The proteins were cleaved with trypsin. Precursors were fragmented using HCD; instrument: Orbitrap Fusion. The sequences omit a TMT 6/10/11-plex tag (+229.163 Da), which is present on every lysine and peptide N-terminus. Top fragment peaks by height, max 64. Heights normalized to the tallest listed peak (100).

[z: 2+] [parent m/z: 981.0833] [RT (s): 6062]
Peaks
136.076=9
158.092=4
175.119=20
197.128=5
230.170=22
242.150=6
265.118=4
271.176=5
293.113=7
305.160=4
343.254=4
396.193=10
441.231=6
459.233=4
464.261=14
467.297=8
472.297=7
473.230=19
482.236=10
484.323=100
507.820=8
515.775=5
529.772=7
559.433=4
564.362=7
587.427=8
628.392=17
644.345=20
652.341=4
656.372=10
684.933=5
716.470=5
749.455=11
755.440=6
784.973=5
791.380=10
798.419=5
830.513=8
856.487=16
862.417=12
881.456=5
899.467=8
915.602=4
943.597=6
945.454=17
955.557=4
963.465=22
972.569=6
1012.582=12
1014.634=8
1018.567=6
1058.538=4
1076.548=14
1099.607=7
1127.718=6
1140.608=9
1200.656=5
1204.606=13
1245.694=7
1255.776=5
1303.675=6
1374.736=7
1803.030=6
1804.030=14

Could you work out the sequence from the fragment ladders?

Neutral mass 1960.152 Da (precursor m/z 981.0833, 2+).

y-ion ladder, read starting at the C-terminus, from H2O plus a proton (19.018):
y1 175.119: +156.101 = R
y? 464.261: +289.142 = a gap, not read here
y? 1018.567: +554.306 = a gap, not read here
y? 1245.694: +227.127 = a gap (could be A + R, or L/I + N, or Q + V, in either order)
y? 1374.736: +129.042 = E
From the last y ion to the intact peptide (MH+): 586.42 = K(+229.16) with the terminal +229.16

b ladder, read from the N-terminal end, beginning with a proton (1.007):
b1 587.427: +586.420 = K(+229.16) with the terminal +229.16
b2 716.470: +129.043 = E
b3 830.513: +114.043 = N
b4 943.597: +113.084 = L/I
b5 1014.634: +71.037 = A
b6 1127.718: +113.084 = L/I
b7 1255.776: +128.058 = Q

From b 1255.776, y 464.261 and the neutral mass: 242.13 = a gap (could be E + L/I, in either order)

Result: KENLALQ<242.13><289.142>R, incomplete where a mass is shown. L stands for leucine or isoleucine, which have the same mass.

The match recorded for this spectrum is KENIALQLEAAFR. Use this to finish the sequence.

242.13: LE, 242.127 by calculation
289.142: AAF, 289.143 by calculation
Whole peptide: calculated 1960.151 Da, measured 1960.152.

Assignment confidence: 99%
Peak identities:
- 158.092: y1-NH3
- 175.119: y1
- 230.170: cleaved tag
- 305.160: y2-NH3
- 464.261: y4
- 559.433: a1
- 564.362: b6++
- 587.427: b1
- 628.392: b7++
- 684.933: b8++
- 716.470: b2
- 749.455: b9++
- 784.973: b10++
- 830.513: b3
- 915.602: a4
- 943.597: b4
- 972.569: precursor-NH3++
- 1014.634: b5
- 1018.567: y9
- 1127.718: b6
- 1245.694: y11
- 1255.776: b7
- 1374.736: y12